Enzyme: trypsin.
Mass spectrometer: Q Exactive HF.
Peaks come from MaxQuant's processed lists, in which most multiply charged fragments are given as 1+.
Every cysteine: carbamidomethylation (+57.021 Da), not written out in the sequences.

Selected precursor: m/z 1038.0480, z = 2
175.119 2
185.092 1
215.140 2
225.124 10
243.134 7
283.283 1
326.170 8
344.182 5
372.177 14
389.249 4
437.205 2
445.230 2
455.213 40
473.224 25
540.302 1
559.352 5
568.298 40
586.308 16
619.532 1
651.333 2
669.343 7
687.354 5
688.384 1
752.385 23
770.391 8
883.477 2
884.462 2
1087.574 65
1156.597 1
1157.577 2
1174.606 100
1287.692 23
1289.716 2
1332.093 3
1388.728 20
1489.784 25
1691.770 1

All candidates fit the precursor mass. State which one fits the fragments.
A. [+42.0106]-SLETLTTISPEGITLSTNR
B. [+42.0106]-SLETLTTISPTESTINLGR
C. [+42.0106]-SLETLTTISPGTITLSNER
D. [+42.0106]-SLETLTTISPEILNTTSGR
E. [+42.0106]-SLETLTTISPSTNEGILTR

E, which is [+42.0106]-SLETLTTISPSTNEGILTR.

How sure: 99%
Ions assigned:
ion	m/z
y1	175.119
int. SP	185.092
a2	215.140
b2-18	225.124
b2	243.134
a3	344.182
b3	372.177
y3	389.249
a4	445.230
b4-18	455.213
b4	473.224
y5	559.352
b5-18	568.298
b5	586.308
b6-18	669.343
b6	687.354
b7-18	770.391
b8-18	883.477
y10	1087.574
y11-18	1156.597
y11-17	1157.577
y11	1174.606
y12	1287.692
y13	1388.728
y14	1489.784